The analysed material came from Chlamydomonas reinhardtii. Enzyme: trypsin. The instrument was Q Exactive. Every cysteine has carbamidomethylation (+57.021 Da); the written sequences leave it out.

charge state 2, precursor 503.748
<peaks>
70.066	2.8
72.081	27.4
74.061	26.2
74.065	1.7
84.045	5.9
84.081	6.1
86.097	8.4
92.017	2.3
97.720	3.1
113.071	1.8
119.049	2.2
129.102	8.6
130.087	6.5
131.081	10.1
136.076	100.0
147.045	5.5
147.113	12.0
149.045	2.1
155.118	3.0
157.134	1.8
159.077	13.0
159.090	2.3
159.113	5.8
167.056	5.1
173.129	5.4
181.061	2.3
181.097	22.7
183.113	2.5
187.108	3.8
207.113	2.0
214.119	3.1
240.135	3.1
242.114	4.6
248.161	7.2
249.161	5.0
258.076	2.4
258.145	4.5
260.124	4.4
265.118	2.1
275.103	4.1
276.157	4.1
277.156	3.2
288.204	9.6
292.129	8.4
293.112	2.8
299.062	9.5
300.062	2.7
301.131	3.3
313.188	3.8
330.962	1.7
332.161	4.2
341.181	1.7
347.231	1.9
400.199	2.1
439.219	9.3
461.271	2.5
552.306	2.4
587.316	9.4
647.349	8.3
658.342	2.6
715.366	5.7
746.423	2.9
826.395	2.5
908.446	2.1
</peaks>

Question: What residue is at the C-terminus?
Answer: It is lysine (K).

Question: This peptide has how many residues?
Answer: It has 7 residues.

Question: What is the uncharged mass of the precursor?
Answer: First m/z − 1.00728, then × 2: 1005.481 Da.

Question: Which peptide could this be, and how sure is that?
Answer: YQYIYEK
Confidence: secure

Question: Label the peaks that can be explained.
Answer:
84.045,Imm-E-H2O
84.081,Imm-K-NH3
86.097,Imm-L/I
129.102,y1-H2O
130.087,y1-NH3
136.076,Imm-Y
147.113,y1
258.145,y2-H2O
275.103,b2-NH3
276.157,y2
292.129,b2
439.219,y3
552.306,y4
715.366,y5
826.395,y6-NH3
Likely interfering peptide: TGTVWNVTK, charge 2, m/z 503.27; its peaks: b2 159.077, y2 248.161, b3 260.124, y3 347.231, y4 461.271, y5 647.349, y6 746.423